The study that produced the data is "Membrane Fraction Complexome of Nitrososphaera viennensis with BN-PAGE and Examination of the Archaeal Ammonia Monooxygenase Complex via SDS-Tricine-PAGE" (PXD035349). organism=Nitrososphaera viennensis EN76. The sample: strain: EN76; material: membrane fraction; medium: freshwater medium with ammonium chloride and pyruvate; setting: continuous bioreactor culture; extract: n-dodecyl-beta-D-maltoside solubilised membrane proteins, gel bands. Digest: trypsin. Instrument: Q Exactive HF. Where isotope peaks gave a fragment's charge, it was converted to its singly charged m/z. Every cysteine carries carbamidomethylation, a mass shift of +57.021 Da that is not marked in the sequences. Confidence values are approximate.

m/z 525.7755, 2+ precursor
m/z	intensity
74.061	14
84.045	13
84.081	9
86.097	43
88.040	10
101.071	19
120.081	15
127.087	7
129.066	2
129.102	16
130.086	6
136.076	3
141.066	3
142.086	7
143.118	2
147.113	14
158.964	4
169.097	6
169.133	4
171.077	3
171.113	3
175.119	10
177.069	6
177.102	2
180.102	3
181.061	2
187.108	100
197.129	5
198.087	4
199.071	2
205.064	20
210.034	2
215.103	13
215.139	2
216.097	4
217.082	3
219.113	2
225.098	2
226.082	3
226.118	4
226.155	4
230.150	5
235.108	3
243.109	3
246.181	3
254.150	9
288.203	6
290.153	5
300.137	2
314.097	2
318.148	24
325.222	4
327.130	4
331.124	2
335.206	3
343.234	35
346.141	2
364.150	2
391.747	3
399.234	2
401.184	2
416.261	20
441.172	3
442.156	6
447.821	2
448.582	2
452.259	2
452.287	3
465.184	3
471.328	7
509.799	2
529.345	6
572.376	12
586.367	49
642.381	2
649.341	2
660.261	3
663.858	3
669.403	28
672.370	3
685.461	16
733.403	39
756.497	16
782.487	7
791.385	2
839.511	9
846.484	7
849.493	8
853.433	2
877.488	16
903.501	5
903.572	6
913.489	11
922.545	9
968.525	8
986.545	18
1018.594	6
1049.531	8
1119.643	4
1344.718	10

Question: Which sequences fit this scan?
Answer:
1. M[Oxidation]GLM[Oxidation]GIQLR [99%]

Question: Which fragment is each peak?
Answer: 586.37 (y(5)), 86.10 (imm(L/I)), 733.40 (y(6)), 669.40 (y(6)-CH4SO), 318.15 (b(3)), 205.06 (b(2)), 416.26 (y(3)), 101.07 (imm(Q)), 84.05 (imm(Q-NH3)), 175.12 (y(1)), 254.15 (b(3)-CH4SO), 839.51 (y(8)-CH4SO), 846.48 (y(7)), 782.49 (y(7)-CH4SO), 177.07 (a(2)), 529.35 (y(4)), 288.20 (y(2)), 290.15 (a(3)), 903.50 (y(8)), 465.18 (b(4)), 141.07 (b(2)-CH4SO), 452.26 (y(8)^2), 399.23 (y(3)-NH3), 300.14 (b(3)-H2O), 401.18 (b(4)-CH4SO)